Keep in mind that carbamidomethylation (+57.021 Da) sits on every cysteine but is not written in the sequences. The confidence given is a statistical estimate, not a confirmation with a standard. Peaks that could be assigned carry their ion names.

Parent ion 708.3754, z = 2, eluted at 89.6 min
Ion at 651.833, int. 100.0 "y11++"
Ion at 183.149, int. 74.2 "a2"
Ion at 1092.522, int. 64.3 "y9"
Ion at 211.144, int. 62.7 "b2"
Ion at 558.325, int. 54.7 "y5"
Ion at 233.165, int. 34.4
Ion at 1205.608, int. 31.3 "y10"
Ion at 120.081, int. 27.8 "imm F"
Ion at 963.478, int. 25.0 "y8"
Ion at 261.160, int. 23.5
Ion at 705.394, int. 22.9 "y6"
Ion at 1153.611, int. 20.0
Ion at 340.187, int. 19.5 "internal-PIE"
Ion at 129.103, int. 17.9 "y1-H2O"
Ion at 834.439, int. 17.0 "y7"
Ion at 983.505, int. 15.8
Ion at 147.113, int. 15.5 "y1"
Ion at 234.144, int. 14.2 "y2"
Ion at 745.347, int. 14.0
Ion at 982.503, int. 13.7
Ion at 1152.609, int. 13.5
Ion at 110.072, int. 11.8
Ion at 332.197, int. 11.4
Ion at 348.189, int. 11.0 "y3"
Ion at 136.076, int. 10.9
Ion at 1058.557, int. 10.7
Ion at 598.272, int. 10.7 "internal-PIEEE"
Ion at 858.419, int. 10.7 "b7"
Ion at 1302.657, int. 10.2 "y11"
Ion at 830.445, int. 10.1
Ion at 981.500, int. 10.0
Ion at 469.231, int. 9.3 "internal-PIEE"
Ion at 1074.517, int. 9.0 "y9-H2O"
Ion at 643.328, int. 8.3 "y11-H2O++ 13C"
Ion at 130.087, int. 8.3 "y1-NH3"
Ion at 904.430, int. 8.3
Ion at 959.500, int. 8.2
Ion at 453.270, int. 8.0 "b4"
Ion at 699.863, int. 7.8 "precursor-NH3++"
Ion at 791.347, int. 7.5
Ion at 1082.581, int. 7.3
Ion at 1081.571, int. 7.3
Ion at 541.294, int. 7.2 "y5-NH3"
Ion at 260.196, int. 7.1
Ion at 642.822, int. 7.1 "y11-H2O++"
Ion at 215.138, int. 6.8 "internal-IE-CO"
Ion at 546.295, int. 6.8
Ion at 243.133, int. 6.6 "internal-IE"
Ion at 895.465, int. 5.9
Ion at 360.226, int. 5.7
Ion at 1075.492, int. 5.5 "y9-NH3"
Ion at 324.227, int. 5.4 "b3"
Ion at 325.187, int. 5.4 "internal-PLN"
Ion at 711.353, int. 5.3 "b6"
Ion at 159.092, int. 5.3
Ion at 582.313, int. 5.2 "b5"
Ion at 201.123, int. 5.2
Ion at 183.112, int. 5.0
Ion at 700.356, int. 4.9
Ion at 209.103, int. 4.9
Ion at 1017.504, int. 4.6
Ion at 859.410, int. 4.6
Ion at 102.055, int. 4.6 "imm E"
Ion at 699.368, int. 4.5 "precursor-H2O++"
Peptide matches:
1) IPIEEEFPLNSK 0.99
Chemical formula: C65H102N14O21; Calculated mass: 1414.7344 Da; Cleavages seen: 10 of 11; Source protein: 5'-3' exoribonuclease 1 (XRN1, P22147); Protein's organism: Saccharomyces cerevisiae; Order taken from the database: P8-L9

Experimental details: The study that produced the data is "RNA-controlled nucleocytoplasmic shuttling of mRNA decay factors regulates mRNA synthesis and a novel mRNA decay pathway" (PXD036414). The sample is from Saccharomyces cerevisiae. Sample conditions: treatment: anti-FLAG pull-down (bait Xrn1-FLAG); extract: SDS-PAGE in-gel tryptic digest. Proteolytic enzyme: trypsin. The spectra come from Q Exactive, and fragmentation was by HCD.